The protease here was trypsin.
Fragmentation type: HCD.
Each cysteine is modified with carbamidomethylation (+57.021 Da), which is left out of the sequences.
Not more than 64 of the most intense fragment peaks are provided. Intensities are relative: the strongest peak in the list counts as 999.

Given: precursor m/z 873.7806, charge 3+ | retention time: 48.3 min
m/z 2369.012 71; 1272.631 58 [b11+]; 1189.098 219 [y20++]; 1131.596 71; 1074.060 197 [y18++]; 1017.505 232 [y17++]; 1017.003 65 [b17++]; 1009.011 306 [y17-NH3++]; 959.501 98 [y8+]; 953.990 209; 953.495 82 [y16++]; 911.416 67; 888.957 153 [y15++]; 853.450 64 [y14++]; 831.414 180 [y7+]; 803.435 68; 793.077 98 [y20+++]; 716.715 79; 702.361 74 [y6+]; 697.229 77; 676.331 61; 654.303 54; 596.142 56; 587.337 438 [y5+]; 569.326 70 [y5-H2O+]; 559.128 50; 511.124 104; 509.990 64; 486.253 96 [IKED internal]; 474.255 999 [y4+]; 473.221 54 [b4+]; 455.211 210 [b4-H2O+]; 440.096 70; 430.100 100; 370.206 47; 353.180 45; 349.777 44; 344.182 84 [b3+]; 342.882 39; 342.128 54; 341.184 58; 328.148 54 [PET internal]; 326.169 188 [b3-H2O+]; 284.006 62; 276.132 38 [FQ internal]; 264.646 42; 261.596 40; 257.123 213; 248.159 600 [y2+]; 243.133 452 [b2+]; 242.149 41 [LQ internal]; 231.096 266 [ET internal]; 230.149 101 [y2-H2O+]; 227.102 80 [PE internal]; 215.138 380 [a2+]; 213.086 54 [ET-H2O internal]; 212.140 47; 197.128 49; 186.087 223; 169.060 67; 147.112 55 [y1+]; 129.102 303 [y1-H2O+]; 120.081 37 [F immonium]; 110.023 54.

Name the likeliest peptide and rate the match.
LETELQEATKEFQIKEDIPETK (99%)